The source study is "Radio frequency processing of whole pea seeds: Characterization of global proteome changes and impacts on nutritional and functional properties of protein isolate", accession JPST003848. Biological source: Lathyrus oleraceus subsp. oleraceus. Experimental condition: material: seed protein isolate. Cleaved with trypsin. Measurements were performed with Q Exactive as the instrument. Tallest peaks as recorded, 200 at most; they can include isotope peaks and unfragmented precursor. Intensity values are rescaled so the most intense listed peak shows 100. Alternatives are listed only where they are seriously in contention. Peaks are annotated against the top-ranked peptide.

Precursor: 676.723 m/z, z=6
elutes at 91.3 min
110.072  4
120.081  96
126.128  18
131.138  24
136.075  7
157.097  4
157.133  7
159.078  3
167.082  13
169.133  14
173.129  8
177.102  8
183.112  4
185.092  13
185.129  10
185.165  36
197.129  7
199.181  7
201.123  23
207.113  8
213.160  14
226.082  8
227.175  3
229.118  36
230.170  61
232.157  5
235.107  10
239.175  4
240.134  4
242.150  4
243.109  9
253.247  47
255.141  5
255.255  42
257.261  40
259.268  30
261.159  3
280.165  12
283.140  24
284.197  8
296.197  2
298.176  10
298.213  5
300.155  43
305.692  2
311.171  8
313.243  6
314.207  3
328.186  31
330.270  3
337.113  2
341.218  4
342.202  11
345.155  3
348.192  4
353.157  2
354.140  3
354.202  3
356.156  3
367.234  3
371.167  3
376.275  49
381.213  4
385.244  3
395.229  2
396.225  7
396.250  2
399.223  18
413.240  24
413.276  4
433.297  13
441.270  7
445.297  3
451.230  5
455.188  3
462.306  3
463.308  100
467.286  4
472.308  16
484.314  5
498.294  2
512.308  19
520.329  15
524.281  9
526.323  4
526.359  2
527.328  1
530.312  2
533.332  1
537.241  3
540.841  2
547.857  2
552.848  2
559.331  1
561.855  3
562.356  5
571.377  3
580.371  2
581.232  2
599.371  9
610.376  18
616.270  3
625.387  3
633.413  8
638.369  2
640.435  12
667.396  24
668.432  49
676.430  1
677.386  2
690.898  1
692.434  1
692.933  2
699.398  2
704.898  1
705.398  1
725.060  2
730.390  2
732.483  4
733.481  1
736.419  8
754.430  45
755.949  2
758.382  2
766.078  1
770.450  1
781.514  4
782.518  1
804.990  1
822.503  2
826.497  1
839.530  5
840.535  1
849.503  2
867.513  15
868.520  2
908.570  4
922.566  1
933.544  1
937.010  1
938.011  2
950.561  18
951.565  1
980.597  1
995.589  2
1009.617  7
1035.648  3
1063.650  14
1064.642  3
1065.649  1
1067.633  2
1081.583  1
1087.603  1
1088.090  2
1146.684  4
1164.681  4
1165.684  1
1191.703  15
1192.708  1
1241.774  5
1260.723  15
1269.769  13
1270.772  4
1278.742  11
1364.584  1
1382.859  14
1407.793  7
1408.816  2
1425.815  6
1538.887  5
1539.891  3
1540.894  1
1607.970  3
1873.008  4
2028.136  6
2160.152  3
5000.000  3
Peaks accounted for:
376.275,y(1)
463.308,y(2)
232.157,y(2)(2+)
610.376,y(3)
305.692,y(3)(2+)
667.396,y(4)
754.430,y(5)
867.513,y(6)
980.597,y(7)
1067.633,y(8)
1164.681,y(9)
213.160,b(2)
328.186,b(3)
441.270,b(4)
512.308,b(5)
625.387,b(6)
445.297,y(2)-H2O
736.419,y(5)-H2O
849.503,y(6)-H2O
938.011,y(16)-H2O(2+)
185.165,a(2)
413.276,a(4)
484.314,a(5)
2028.136,precursor(2+)
280.165,int PSL-H2O
283.140,int PGQ
296.197,int LLS-H2O
298.176,int PSL
298.213,int LAI
300.155,int DLA
311.171,int PVN
314.207,int LLS
342.202,int LDL
348.192,int SFL
371.167,int QNQ
396.225,int PGQL
413.240,int LDLA
498.294,int PSLLS
524.281,int PGQLQ
571.377,int VNK(tmt)
668.432,int PVNK(tmt)
822.503,int PVNK(tmt)PG
120.081,imm. F
230.170,intact tag
126.128,reporter
131.138,reporter
868.520,y(6) iso1
1165.684,y(9) iso1
Best match: VLDLAIPVNK(tmt)PGQLQSFLLSGTQNQPSLLSGFSK(tmt)
Est. probability: 0.90
Mods: a TMT 6/10/11-plex tag on K10 and a TMT 6/10/11-plex tag on K34
Elemental formula: C179[13C]8H306N44[15N]2O53
Monoisotopic mass: 4054.2872 Da
Backbone bonds with an ion: 14 of 33
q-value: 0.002
Precursor neutral mass: 4054.294 Da
Residues the ladder does not order: V1-L2, P7-Q25